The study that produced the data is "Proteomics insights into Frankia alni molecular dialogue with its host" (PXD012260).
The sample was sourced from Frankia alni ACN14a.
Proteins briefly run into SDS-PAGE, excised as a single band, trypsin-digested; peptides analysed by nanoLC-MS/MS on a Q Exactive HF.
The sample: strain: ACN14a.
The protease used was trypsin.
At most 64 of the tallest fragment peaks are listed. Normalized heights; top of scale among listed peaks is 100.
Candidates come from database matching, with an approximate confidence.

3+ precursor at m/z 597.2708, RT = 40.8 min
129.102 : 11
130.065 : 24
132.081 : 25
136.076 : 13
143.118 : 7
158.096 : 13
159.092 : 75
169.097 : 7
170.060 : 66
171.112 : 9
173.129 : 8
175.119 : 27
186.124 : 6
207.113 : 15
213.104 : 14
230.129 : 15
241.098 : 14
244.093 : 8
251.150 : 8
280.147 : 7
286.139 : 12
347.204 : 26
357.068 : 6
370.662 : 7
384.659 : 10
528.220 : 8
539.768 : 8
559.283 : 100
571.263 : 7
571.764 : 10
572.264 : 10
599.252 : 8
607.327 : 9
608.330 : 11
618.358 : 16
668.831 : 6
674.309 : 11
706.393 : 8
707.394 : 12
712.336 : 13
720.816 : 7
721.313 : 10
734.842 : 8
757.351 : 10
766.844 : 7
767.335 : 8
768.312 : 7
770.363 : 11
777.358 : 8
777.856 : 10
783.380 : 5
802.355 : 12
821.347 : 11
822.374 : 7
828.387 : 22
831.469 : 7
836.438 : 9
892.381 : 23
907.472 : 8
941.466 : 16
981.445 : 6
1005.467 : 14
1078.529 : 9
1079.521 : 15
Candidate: WADQFHLAM[Oxidation]DPDTAR
Reliability: high, 99%
Calculated mass: 1788.7890 Da; Bond coverage: 10 of 14; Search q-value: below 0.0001; From protein: Phosphomethylpyrimidine synthase (thiC, Q0RSJ3); Residues: 536-550; Taxon: Frankia alni
Assigned peaks: 159.09 immonium W | 175.12 y1 | 230.13 a2 | 280.15 y5²⁺ | 347.20 y3 | 384.66 b6-NH3²⁺ | 528.22 internal DQFH | 539.77 y10-CH4SO²⁺ | 559.28 y5 | 571.76 y10²⁺ | 572.26 y10²⁺ iso1 | 674.31 y6 | 734.84 y13-CH4SO²⁺ | 757.35 y7-CH4SO | 766.84 y13²⁺ | 767.34 b6-H2O | 768.31 b6-NH3 | 770.36 y14-CH4SO²⁺ | 802.36 y14²⁺ | 821.35 y7 | 828.39 y8-CH4SO | 892.38 y8 | 941.47 y9-CH4SO | 1005.47 y9 | 1078.53 y10-CH4SO